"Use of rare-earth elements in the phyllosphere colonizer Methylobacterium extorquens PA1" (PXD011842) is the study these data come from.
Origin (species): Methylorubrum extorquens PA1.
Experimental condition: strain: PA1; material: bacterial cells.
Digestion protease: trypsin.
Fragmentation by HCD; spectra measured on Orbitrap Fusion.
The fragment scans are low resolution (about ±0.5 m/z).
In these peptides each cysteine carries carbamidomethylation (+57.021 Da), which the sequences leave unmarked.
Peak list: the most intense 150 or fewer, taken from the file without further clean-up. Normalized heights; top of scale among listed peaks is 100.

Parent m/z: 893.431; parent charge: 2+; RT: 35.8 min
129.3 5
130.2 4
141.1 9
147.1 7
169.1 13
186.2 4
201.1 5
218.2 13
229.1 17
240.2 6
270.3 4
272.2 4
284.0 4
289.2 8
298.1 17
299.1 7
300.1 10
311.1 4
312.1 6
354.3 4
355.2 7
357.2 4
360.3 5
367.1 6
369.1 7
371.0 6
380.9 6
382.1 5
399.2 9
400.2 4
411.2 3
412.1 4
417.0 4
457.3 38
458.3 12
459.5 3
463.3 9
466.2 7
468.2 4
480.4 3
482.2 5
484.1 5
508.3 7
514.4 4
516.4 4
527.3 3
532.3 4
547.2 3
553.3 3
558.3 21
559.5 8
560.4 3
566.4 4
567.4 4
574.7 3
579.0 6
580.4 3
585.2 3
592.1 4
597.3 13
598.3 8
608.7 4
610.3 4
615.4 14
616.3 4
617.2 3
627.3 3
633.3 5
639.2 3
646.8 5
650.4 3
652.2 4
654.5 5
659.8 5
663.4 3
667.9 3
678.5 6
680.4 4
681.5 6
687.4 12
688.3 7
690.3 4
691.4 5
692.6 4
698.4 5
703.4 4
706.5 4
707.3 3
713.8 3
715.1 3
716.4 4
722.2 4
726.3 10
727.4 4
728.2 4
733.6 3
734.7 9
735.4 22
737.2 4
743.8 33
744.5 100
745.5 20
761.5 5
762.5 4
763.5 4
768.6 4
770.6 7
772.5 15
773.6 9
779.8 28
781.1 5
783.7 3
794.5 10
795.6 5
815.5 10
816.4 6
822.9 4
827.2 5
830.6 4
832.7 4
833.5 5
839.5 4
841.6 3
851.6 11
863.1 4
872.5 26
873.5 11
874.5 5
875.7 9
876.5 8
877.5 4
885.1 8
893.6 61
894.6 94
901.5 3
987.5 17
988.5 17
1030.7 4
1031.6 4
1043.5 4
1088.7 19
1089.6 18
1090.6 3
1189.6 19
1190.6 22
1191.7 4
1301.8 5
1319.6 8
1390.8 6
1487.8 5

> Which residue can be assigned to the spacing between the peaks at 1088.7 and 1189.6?
The distance between the peaks is 100.9, which fits the residue mass of threonine (T), 101.0.

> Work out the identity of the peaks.
147.1 -> y1+ +K; 218.2 -> y2+ +A; 289.2 -> y3+ +A; 360.3 -> y4+ +A; 457.3 -> y5+ +P; 558.3 -> y6+ +T; 687.4 -> y7+ +E; 744.5 -> y8+ +G; 815.5 -> y9+ +A; 872.5 -> y10+ +G; 987.5 -> y11+ +D; 1088.7 -> y12+ +T; 1189.6 -> y13+ +T; 743.8 -> y16++ +PAE; 229.1 -> b2+ +ID; 300.1 -> b3+ +A; 468.2 -> b5+ +PA; 597.3 -> b6+ +E; 698.4 -> b7+ +T; 726.3 -> y8-H2O+; 399.2 -> y9-H2O++; 680.4 -> b7-H2O+; 458.3 -> y5+ iso1; 559.5 -> y6+ iso1; 745.5 -> y8+ iso1; 816.4 -> y9+ iso1; 873.5 -> y10+ iso1

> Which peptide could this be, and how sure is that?
IDAPAETTDGAGETPAAAK
Certainty: confident, 99%

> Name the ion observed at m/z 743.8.
The ion y16++ accounts for m/z 743.8: the last 16 residues (PAETTDGAGETPAAAK), charge 2+.

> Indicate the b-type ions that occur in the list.
b2, b3, b5, b6 and b7.